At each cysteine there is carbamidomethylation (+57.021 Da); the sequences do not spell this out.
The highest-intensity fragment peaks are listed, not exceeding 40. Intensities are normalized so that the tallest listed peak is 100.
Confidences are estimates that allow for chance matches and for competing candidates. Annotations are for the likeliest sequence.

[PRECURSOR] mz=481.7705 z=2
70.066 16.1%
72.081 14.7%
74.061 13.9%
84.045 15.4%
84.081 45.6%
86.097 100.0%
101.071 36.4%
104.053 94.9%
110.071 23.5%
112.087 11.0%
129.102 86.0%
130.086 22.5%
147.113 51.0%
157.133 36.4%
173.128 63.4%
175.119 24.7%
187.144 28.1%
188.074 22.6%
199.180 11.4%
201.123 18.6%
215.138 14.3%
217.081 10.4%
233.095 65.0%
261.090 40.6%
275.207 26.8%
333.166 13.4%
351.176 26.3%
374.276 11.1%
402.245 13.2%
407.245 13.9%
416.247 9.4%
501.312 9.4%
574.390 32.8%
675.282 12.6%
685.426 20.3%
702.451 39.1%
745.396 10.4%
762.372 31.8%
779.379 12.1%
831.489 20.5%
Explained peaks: [(147.113, "y1 +K"), (275.207, "y2 +K"), (374.276, "y3 +V"), (574.390, "y5 +SL"), (702.451, "y6 +Q"), (831.489, "y7 +E"), (416.247, "y7^2"), (261.090, "b2 +ME"), (129.102, "y1-18"), (130.086, "y1-17"), (685.426, "y6-17"), (407.245, "y7-18^2"), (233.095, "a2"), (173.128, "internal SL-28"), (201.123, "internal SL"), (72.081, "imm. V"), (84.045, "imm. E-18"), (84.081, "imm. K-17"), (86.097, "imm. L/I"), (101.071, "imm. Q"), (104.053, "imm. M")]
Assignment: MEQSLVKK
Confidence in the match: 99%
Elemental formula: C41H75N11O13S; Calculated monoisotopic mass: 961.5267 Da; Cleavages seen: 6 of 7; Organism: Nasonia vitripennis; Measured neutral mass: 961.526 Da; Stretches of unproven order: S4-L5

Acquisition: Species of origin: Nasonia vitripennis. enzyme=trypsin. Mass spectrometer: Q Exactive HF.